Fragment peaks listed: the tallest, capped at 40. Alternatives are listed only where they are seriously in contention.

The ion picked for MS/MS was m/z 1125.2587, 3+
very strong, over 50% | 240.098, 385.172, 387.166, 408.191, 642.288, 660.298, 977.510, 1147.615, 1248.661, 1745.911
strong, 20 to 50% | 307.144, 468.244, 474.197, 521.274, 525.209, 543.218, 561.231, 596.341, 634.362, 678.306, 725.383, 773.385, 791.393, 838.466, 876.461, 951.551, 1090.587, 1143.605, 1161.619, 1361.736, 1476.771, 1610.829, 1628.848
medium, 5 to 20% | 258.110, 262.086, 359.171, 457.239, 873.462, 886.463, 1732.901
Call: E[Carbamidomethyl]AFSSVIIKEPQIEPTADLTGITNQLITC[Carbamidomethyl]K [less likely]; else [Carbamidomethyl]-EAFSSVIIKEPQIEPTADLTGITNQLITC[Carbamidomethyl]K [less likely]
Peaks accounted for (top candidate):
| m/z | ion |
|---|---|
| 408.19 | y3 |
| 1147.62 | y10 |
| 240.10 | b2-H2O |
| 977.51 | y8 |
| 660.30 | b6-H2O |
| 1745.91 | y16 |
| 1248.66 | y11 |
| 387.17 | b3-H2O |
| 385.17 | PTAD internal |
| 773.39 | b7-H2O |
| 521.27 | y4 |
| 876.46 | y7 |
| 474.20 | b4-H2O |
| 1143.61 | b10-H2O |
| 791.39 | b7 |
| 1161.62 | b10 |
| 307.14 | y2 |
| 1476.77 | y13 |
| 468.24 | EPQI internal |
| 1628.85 | b14 |
| 1090.59 | y9 |
| 561.23 | b5-H2O |
| 1610.83 | b14-H2O |
| 634.36 | y5 |
| 1361.74 | y12 |
| 678.31 | b6 |
| 873.46 | y16²⁺ |
| 886.46 | b8-H2O |
| 262.09 | TC[Carbamidomethyl] internal |
| 258.11 | b2 |
| 457.24 | ITNQ internal |

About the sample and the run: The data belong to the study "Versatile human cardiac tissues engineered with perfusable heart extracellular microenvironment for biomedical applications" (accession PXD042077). Taxon: Sus scrofa domesticus. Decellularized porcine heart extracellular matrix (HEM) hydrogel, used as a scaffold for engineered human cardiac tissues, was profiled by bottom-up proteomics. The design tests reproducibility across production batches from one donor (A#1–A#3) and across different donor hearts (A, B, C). Sample conditions: material: decellularized heart extracellular matrix hydrogel. The proteins underwent trypsin digestion. Measured on Q Exactive HF (HCD).